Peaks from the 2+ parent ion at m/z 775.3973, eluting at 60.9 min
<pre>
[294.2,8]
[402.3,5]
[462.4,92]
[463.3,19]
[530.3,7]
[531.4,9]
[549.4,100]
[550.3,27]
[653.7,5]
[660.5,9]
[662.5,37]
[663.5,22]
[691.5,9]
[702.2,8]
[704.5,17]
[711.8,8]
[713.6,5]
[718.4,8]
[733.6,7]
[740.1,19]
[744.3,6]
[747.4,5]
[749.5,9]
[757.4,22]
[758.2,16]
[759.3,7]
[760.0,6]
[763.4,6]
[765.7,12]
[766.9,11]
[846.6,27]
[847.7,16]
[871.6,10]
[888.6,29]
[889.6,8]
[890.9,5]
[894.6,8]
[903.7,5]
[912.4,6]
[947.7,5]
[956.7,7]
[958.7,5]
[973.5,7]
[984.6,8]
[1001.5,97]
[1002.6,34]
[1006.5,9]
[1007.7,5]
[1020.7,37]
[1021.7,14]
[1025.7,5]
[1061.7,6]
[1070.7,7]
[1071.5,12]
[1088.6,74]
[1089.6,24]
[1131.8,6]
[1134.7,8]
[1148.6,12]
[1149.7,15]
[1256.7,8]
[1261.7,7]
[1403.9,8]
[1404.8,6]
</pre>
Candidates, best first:
* GC[+57.0215]ALQC[+71.0371]AILSPAFK | 75%
* none of these | 25%
Fragment assignments: {"294.2": "y(2)", "402.3": "b(4)", "462.4": "y(4)", "463.3": "y(4) isotope", "530.3": "b(5)", "531.4": "y(5)-18", "549.4": "y(5)", "550.3": "y(5) isotope", "662.5": "y(6)", "704.5": "b(6)", "747.4": "a(7)", "757.4": "b(7)-18", "846.6": "y(8)", "847.7": "y(8) isotope", "871.6": "b(8)-17", "888.6": "b(8)", "889.6": "b(8) isotope", "984.6": "b(9)-17", "1001.5": "b(9)", "1002.6": "b(9) isotope", "1020.7": "y(9)", "1021.7": "y(9) isotope", "1070.7": "b(10)-18", "1071.5": "b(10)-17", "1088.6": "b(10)", "1089.6": "b(10) isotope", "1148.6": "y(10)", "1256.7": "b(12)", "1261.7": "y(11)", "1403.9": "b(13)", "1404.8": "b(13) isotope"}

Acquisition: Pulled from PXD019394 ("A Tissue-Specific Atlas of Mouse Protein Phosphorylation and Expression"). Derived from Mus musculus. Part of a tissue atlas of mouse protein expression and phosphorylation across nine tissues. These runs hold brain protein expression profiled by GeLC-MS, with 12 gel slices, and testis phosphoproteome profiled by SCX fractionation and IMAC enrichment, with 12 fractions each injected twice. Proteins were subjected to digestion with trypsin. Precursors were fragmented using CID; instrument: LTQ Orbitrap. Expect fragment mass errors of up to 0.5 m/z.